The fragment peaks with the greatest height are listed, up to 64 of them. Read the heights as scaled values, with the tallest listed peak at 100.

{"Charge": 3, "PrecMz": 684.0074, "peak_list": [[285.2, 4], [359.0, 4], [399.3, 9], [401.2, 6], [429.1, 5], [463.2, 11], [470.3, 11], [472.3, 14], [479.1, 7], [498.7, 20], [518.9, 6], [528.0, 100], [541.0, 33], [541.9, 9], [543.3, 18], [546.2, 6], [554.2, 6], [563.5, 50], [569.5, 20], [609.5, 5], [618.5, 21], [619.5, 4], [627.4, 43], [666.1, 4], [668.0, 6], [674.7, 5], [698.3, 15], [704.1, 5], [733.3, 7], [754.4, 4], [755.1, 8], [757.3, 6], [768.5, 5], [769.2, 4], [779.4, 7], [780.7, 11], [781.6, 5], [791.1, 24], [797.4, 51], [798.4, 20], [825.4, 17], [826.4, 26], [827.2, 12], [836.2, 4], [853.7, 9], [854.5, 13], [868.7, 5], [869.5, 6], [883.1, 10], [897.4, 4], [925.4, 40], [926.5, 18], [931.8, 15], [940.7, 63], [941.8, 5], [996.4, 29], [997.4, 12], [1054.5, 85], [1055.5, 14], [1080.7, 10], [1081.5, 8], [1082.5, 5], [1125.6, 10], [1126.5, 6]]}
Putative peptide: AVDLADLVGAAPAELTAASS(+79.97)K (prob. 0.55) or AVDLADLVGAAPAELTAAS(+79.97)SK (prob. 0.45)
Same sequence; the site is what is uncertain.
Ions assigned for the first candidate:
399.3: b4
401.2: y3
463.2: b10^2+
470.3: b5
472.3: y4
498.7: b11^2+
528.0: y10^2+
543.3: y5
546.2: y6-H3PO4
563.5: y11^2+
618.5: y13-H2O^2+
627.4: y13^2+
698.3: b7
704.1: b15^2+
733.3: y15^2+
754.4: b16^2+
757.3: y7
779.4: b8-H2O
791.1: y16^2+
797.4: b8
798.4: b8 13C
825.4: b18^2+
854.5: b9
883.1: y18^2+
925.4: b10
926.5: b10 13C
940.7: y19^2+
996.4: b11
997.4: b11 13C
1054.5: y10
1055.5: y10 13C
1125.6: y11
1126.5: y11 13C

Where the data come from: Phosphopeptide-enriched digests of Chlamydomonas cells analysed by LC-MS/MS on an LTQ Orbitrap. Recorded for this sample: organism: Chlamydomonas reinhardtii; material: cells; genotype: tar1-1 mutant; medium: photoautotrophic, nitrogen-deficient, air with 5% CO2. Protein cleavage by trypsin. Measured on LTQ Orbitrap. Fragments were measured at unit resolution, so match them within 0.5 m/z.